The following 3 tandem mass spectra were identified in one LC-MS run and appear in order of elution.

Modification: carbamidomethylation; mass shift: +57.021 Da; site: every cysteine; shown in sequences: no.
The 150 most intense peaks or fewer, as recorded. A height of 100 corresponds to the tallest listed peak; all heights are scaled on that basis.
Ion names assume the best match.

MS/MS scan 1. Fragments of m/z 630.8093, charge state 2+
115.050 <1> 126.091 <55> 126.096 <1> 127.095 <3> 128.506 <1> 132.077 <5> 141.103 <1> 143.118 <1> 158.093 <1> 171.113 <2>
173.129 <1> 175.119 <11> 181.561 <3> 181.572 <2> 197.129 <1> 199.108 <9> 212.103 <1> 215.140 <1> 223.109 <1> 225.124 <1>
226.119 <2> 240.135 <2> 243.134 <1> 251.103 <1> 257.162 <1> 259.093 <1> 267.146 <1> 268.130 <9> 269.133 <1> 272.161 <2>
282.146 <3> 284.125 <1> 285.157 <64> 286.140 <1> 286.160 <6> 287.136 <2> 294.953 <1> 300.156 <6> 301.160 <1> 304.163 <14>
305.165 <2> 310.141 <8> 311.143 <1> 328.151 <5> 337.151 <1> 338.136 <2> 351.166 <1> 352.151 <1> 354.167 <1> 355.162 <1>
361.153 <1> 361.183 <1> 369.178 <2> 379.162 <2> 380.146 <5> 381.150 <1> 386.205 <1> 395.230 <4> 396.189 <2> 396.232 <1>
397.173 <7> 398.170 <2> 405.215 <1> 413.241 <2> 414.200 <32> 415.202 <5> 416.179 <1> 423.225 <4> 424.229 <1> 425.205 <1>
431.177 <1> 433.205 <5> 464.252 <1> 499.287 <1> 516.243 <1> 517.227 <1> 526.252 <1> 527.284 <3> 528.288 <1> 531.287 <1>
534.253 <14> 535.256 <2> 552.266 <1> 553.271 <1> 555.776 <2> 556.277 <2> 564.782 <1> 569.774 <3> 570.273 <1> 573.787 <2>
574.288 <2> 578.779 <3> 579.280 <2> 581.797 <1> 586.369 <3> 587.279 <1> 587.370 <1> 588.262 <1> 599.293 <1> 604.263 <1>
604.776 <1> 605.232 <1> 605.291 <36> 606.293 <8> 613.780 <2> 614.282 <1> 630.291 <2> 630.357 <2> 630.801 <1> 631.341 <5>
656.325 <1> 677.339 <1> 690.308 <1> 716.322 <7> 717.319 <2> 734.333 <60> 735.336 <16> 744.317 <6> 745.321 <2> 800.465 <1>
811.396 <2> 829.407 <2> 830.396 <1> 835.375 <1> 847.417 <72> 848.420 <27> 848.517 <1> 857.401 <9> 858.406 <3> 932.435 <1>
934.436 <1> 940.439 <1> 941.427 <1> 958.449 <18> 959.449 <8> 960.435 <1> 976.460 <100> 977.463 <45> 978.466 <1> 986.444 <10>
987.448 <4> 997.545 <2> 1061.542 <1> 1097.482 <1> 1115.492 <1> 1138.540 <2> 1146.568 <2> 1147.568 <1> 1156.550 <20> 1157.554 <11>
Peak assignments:
y1: 175.119
y2: 304.163
y3: 433.205
y4: 534.253
y5: 605.291
y6: 734.333
y7: 847.417
y8: 976.460
y9: 1146.568
y9^2+: 573.787
b2: 285.157
b3: 414.200
b4: 527.284
b5: 656.325
y1-NH3: 158.093
y2-NH3: 287.136
y3-NH3: 416.179
y4-H2O: 516.243
y4-NH3: 517.227
y5-H2O: 587.279
y5-NH3: 588.262
y6-H2O: 716.322
y7-H2O: 829.407
y7-NH3: 830.396
y8-H2O: 958.449
y9-H2O^2+: 564.782
b2-H2O: 267.146
b2-NH3: 268.130
b3-H2O: 396.189
b3-NH3: 397.173
a2: 257.162
a3: 386.205
a4: 499.287
EI-CO internal: 215.140
EI-H2O internal: 225.124
EI internal: 243.134
EE internal: 259.093
K[Acetyl]E-CO internal: 272.161
K[Acetyl]E-H2O internal: 282.146
K[Acetyl]E internal: 300.156
K[Acetyl]EI-H2O internal: 395.230
K[Acetyl]EI internal: 413.241
EATE internal: 431.177
Imm-K(ac)-NH3: 126.091
Imm-K(ac): 143.118
Imm-K(ac)-NH3 13C: 127.095
b2-NH3 13C: 269.133
b2 13C: 286.160
K[Acetyl]E internal 13C: 301.160
y2 13C: 305.165
K[Acetyl]EI-H2O internal 13C: 396.232
b3 13C: 415.202
b4 13C: 528.288
y4 13C: 535.256
y9^2+ 13C: 574.288
y5 13C: 606.293
y6-H2O 13C: 717.319
y6 13C: 735.336
y7 13C: 848.420
y8-H2O 13C: 959.449
y8 13C: 977.463
y8 13C2: 978.466
y9 13C: 1147.568
Candidate sequences:
1. NK[Acetyl]EIEATEER: 0.99

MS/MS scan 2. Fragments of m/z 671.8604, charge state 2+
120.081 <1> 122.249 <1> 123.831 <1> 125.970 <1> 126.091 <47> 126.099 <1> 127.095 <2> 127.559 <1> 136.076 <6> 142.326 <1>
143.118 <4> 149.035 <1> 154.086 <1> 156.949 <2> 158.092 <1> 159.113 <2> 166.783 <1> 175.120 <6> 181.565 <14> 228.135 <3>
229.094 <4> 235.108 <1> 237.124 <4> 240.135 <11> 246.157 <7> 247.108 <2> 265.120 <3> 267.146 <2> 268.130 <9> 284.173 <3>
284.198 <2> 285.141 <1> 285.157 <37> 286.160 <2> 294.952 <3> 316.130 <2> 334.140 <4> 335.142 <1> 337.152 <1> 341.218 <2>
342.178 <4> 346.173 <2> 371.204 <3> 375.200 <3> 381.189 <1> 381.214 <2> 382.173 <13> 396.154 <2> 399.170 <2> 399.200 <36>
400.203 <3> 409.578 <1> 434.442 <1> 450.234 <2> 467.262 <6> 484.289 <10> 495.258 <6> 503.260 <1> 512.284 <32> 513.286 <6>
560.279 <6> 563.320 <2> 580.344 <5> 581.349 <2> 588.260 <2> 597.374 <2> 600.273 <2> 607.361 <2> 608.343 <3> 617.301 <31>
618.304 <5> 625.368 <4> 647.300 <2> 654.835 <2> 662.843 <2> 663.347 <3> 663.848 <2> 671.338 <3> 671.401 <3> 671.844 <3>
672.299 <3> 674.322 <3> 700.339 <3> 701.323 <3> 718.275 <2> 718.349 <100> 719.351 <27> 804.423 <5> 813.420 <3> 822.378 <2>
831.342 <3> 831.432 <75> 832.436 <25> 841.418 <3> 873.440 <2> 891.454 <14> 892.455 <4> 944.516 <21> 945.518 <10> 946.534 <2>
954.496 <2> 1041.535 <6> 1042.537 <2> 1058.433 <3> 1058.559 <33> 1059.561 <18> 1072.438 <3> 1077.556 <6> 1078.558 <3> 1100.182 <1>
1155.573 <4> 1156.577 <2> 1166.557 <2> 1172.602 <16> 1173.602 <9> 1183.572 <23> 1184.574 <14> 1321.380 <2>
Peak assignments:
y1: 175.120
y2: 246.157
y3: 375.200
y4: 503.260
y5: 560.279
y6: 617.301
y7: 718.349
y8: 831.432
y9: 944.516
y10: 1058.559
y11: 1172.602
b2: 285.157
b3: 399.200
b4: 512.284
b5: 625.368
y1-NH3: 158.092
y6-NH3: 600.273
y7-H2O: 700.339
y7-NH3: 701.323
y8-H2O: 813.420
y10-NH3: 1041.535
y11-NH3: 1155.573
b2-H2O: 267.146
b2-NH3: 268.130
b3-H2O: 381.189
b3-NH3: 382.173
b4-NH3: 495.258
b5-H2O: 607.361
b5-NH3: 608.343
a1: 143.118
a3: 371.204
a4: 484.289
a5: 597.374
prec-NH3^2+: 663.347
NL internal: 228.135
NN internal: 229.094
NLI internal: 341.218
NNL internal: 342.178
Imm-K(ac)-NH3: 126.091
Imm-K(ac)-NH3 13C: 127.095
b2 13C: 286.160
b3 13C: 400.203
b4 13C: 513.286
y6 13C: 618.304
prec-NH3^2+ 13C: 663.848
y7 13C: 719.351
y8 13C: 832.436
y9 13C: 945.518
y10-NH3 13C: 1042.537
y10 13C: 1059.561
y11-NH3 13C: 1156.577
y11 13C: 1173.602
Candidate sequences:
1. K[Acetyl]NNLITGGQEAR: 0.99

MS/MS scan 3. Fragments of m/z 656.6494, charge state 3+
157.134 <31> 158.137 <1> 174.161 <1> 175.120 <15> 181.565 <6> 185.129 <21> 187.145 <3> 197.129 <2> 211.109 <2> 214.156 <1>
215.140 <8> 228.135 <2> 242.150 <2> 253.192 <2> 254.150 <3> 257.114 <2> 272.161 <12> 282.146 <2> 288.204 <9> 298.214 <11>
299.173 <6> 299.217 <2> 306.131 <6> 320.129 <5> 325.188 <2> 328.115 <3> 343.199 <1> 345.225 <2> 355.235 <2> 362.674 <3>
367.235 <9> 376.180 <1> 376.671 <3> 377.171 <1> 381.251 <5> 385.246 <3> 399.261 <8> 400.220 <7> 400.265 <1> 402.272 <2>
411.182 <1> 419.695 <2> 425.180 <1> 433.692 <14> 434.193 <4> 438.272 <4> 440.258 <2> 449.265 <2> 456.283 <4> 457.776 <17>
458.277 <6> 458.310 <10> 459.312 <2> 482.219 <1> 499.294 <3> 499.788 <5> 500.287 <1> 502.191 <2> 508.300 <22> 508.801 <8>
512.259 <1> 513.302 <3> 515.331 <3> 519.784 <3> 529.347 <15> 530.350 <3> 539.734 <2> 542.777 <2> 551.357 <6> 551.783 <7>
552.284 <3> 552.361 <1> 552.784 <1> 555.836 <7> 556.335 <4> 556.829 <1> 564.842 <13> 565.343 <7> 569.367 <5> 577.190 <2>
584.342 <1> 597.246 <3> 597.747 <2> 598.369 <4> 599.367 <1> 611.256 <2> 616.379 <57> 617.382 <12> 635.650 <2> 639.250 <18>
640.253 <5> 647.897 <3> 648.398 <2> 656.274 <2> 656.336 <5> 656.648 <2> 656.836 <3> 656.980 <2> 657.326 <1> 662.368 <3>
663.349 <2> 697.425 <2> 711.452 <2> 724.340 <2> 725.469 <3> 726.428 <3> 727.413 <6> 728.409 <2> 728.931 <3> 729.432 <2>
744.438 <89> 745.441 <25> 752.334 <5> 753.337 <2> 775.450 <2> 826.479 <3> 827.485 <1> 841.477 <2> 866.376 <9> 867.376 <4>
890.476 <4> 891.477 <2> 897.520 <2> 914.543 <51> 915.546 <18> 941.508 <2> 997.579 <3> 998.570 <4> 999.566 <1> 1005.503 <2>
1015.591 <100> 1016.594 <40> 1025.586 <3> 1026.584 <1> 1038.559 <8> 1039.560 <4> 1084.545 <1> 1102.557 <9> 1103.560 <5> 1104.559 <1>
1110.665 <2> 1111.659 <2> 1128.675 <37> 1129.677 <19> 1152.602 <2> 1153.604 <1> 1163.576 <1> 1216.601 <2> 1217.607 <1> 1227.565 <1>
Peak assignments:
y1: 175.120
y3: 345.225
y4: 515.331
y5: 662.368
y6: 775.450
y7: 890.476
y8: 1005.503
y9: 1102.557
y9^2+: 551.783
y10: 1216.601
b4: 502.191
b5: 639.250
b5^2+: 320.129
b6: 752.334
b6^2+: 376.671
b7: 866.376
b7^2+: 433.692
b8^2+: 482.219
b9^2+: 539.734
b10^2+: 597.246
y5-CH4SO: 598.369
y6-CH4SO: 711.452
y7-CH4SO: 826.479
y8-CH4SO: 941.508
y9-CH4SO: 1038.559
y9-H2O: 1084.545
y9-CH4SO^2+: 519.784
y9-H2O^2+: 542.777
y10-CH4SO: 1152.602
b7-NH3^2+: 425.180
a5: 611.256
a6: 724.340
prec^3+: 656.648
b6^2+ 13C: 377.171
b7^2+ 13C: 434.193
y9^2+ 13C: 552.284
y9^2+ 13C2: 552.784
b10^2+ 13C: 597.747
y5-CH4SO 13C: 599.367
b5 13C: 640.253
prec^3+ 13C: 656.980
b6 13C: 753.337
y7-CH4SO 13C: 827.485
b7 13C: 867.376
y7 13C: 891.477
y9-CH4SO 13C: 1039.560
y9 13C: 1103.560
y9 13C2: 1104.559
y10-CH4SO 13C: 1153.604
y10 13C: 1217.607
Candidate sequences:
1. DDRDHINPDDLM[Oxidation]K[Acetyl]AVR: 0.90

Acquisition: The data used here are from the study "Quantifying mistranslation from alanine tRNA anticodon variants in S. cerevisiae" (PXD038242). This one is from Saccharomyces cerevisiae. The sample: material: cells; medium: medium lacking leucine and uracil. The proteins underwent trypsin digestion. Instrument: Orbitrap Eclipse (fragmentation by HCD).